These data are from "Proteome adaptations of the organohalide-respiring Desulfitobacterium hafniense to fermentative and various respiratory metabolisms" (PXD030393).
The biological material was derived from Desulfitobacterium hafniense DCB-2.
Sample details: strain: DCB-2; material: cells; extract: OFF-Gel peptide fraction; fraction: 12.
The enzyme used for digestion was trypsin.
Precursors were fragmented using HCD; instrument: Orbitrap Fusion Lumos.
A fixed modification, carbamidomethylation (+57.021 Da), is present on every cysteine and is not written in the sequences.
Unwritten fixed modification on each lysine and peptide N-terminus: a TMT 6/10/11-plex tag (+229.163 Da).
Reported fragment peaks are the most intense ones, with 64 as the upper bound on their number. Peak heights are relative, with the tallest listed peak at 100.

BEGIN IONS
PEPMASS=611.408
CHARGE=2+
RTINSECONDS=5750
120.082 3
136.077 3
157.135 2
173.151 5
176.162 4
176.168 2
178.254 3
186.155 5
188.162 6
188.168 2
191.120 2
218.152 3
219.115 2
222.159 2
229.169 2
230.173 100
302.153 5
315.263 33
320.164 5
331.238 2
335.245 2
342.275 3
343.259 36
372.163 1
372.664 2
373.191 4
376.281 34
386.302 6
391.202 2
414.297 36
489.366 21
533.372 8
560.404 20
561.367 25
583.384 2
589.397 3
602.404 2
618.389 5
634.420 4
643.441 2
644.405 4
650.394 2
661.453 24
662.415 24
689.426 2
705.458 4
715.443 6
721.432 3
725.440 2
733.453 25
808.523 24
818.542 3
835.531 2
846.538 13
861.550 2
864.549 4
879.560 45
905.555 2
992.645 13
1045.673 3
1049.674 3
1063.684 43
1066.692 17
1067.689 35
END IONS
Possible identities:
#1 IAFTALK, probability 0.65
#2 LAFTALK, probability 0.30
Leucine and isoleucine cannot be told apart here.
Precursor neutral mass: 1220.801 Da
Annotated peaks, taking the likeliest candidate: 376.281 [y1], 489.366 [y2], 560.404 [y3], 661.453 [y4], 808.523 [y5], 879.560 [y6], 343.259 [b1], 414.297 [b2], 561.367 [b3], 662.415 [b4], 733.453 [b5], 846.538 [b6], 643.441 [y4-18], 861.550 [y6-18], 644.405 [b4-18], 715.443 [b5-18], 315.263 [a1], 386.302 [a2], 533.372 [a3], 634.420 [a4], 705.458 [a5], 818.542 [a6], 602.404 [precursor-18^2], 191.120 [int. AF-28], 219.115 [int. AF], 302.153 [int. AFT-18], 320.164 [int. AFT], 391.202 [int. AFTA], 120.082 [imm F], 230.173 [cleaved tag]